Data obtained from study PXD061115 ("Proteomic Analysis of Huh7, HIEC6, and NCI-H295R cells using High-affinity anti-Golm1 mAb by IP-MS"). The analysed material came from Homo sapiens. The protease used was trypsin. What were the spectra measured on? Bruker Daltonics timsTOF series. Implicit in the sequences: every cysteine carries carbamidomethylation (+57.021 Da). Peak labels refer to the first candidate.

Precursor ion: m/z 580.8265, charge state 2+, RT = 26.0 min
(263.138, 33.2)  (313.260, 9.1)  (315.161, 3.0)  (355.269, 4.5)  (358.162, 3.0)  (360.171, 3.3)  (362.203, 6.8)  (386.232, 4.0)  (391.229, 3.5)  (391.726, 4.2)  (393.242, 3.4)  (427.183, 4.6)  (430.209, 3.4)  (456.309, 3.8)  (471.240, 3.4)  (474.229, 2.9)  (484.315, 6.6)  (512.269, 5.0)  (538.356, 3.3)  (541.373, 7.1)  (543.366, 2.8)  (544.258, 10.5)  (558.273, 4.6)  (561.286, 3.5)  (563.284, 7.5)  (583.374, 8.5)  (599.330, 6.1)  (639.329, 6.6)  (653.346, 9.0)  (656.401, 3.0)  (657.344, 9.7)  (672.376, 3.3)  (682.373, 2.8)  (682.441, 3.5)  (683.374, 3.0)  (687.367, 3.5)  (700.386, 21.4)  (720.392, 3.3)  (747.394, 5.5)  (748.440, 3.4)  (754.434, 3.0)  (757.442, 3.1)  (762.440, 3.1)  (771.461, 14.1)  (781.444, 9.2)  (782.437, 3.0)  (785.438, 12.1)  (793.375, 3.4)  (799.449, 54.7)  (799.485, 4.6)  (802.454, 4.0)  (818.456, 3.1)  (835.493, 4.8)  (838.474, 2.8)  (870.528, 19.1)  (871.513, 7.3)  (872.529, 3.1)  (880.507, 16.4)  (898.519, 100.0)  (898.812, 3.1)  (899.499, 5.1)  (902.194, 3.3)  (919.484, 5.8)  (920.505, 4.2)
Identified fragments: y2+ (263.138); b3+ (355.269); y3+ (362.203); b7-H2O++ (391.229); b7-NH3++ (391.726); internal IIED (471.240); b4+ (484.315); b5+ (599.330); b6-H2O+ (682.373); b6+ (700.386); a7+ (771.461); b7-H2O+ (781.444); b7-NH3+ (782.437); b7+ (799.449); a8+ (870.528); b8-H2O+ (880.507); b8+ (898.519); y8+ (919.484)
Shortlist:
#1 KIIEDTVVPF (0.99)
Formula: C55H89N11O16 | Theoretical neutral mass: 1159.6489 Da | Precursor error: -9.0 ppm | Bond coverage: 7 of 9 | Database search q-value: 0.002 | Protein: LIM and calponin homology domains-containing protein 1 (LIMCH1, Q9UPQ0) | Protein's organism: Homo sapiens | Residues the ladder does not order: K1-I2, P9-F10